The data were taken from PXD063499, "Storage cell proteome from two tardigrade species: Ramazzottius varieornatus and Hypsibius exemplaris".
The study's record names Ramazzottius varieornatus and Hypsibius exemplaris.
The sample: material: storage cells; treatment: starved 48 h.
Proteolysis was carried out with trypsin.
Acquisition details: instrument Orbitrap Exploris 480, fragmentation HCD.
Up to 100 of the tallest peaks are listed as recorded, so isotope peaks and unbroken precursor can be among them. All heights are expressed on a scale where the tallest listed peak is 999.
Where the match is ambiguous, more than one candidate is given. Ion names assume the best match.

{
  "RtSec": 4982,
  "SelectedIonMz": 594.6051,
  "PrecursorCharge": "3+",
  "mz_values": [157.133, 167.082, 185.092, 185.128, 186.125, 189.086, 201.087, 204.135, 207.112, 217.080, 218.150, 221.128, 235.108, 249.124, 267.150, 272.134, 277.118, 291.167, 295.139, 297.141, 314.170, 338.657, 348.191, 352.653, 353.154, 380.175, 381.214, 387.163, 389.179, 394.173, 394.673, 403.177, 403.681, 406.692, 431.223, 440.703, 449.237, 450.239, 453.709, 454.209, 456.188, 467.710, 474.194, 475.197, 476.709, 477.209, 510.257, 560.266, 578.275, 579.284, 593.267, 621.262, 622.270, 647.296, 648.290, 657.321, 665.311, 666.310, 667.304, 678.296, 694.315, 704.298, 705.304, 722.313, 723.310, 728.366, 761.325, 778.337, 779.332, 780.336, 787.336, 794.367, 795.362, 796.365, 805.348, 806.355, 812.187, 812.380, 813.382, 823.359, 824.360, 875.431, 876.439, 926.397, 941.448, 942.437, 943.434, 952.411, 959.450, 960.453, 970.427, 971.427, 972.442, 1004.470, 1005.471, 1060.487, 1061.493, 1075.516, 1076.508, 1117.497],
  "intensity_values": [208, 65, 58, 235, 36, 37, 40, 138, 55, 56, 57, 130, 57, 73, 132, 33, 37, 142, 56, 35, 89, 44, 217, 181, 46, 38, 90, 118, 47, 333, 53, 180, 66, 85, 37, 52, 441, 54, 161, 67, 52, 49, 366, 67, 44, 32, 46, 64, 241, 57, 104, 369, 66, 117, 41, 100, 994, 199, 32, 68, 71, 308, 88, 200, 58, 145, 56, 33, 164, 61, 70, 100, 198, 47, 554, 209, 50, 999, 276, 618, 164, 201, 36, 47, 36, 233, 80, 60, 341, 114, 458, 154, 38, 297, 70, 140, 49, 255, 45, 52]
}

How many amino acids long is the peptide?
It has 16 residues.

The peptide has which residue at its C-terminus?
Lysine, written K.

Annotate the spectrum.
mz,ion
186.125,y_2-H2O+
189.086,int(SE-CO)
204.135,y_2+
207.112,int(SF-CO)
217.080,int(SE)
221.128,int(FT-CO)
235.108,int(SF)
249.124,int(FT)
272.134,b_2+
291.167,y_3+
348.191,y_4+
352.653,b_6-H2O++
353.154,b_6-H2O++ isotope
387.163,b_3+
403.177,b_7-H2O++
403.681,b_7-H2O++ isotope
406.692,y_8++
431.223,y_5-H2O+
449.237,y_5+
450.239,y_5+ isotope
456.188,b_4-H2O+
474.194,b_4+
475.197,b_4+ isotope
476.709,b_8-H2O++
477.209,b_8-H2O++ isotope
560.266,y_6-H2O+
578.275,y_6+
579.284,y_6+ isotope
593.267,a_5+
621.262,b_5+
622.270,b_5+ isotope
647.296,y_7-H2O+
648.290,y_7-NH3+
665.311,y_7+
666.310,y_7+ isotope
694.315,a_6+
704.298,b_6-H2O+
705.304,b_6-H2O+ isotope
722.313,b_6+
723.310,b_6+ isotope
794.367,y_8-H2O+
795.362,y_8-NH3+
796.365,y_8-NH3+ isotope
805.348,b_7-H2O+
806.355,b_7-H2O+ isotope
812.380,y_8+
813.382,y_8+ isotope
823.359,b_7+
824.360,b_7+ isotope
941.448,y_9-H2O+
942.437,a_8+
943.434,a_8+ isotope
952.411,b_8-H2O+
959.450,y_9+
960.453,y_9+ isotope
970.427,b_8+
971.427,b_8+ isotope
1060.487,y_10+
1061.493,y_10+ isotope
1117.497,b_9+

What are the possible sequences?
1. RDDSFTTFFSETGSGK (prob. 99%)

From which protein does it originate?
Tubulin alpha chain (RvY_15460-1, A0A1D1VWK4, Ramazzottius varieornatus), residues 44 to 59.

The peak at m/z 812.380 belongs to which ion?
The peak at m/z 812.380 comes from y_8+, that is, the last 8 residues (FSETGSGK), charge 1+.

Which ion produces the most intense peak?
The identity of the m/z 812.380 peak is y_8+: the last 8 residues (FSETGSGK), charge 1+.

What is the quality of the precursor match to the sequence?
Theoretical m/z 594.6041; mass error +1.7 ppm.